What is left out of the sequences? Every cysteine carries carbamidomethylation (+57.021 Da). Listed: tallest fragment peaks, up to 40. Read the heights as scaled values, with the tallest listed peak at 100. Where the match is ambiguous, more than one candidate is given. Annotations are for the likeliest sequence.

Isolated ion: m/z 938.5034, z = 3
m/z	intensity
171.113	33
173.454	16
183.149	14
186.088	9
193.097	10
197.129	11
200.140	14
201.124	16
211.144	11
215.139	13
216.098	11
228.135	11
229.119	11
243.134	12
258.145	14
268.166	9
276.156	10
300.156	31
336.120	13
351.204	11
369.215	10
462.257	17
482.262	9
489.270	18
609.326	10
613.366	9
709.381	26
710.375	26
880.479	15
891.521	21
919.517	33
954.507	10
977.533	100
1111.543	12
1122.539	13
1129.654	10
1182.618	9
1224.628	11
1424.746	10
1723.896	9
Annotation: b2 = 171.113; IP-CO internal = 183.149; PV internal = 197.129; IS internal = 201.124; IP internal = 211.144; IT internal = 215.139; ID internal = 229.119; LE internal = 243.134; y2-H2O = 258.145; IPG internal = 268.166; y2 = 276.156; b3 = 300.156; PGIT internal = 369.215; y4 = 462.257; b5-H2O = 482.262; y9^2 = 489.270; y5 = 609.326; y6 = 710.375; y8 = 880.479; y9 = 977.533; b16 = 1723.896
Likeliest peptide: GLEISLGYSHPVIIDEIPGITFSVEK
Estimated probability: 0.90
Mods: none | Molecular formula: C130H205N29O40 | Theoretical neutral mass: 2812.4899 Da | Cleavages seen: 9 of 25 | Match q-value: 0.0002 | Order not fixed by the main ion series: G1-L2, I4-E16, G19-I20, S23-V24, E25-K26

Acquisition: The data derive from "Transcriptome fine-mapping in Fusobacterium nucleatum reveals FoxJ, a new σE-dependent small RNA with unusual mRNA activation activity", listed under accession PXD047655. Derived from Fusobacterium nucleatum subsp. nucleatum ATCC 23726. Sample conditions: strain: ATCC 23726; material: cells; genome: NZ_CP028109.1. enzyme=trypsin. Spectra were recorded on Orbitrap Fusion using HCD fragmentation.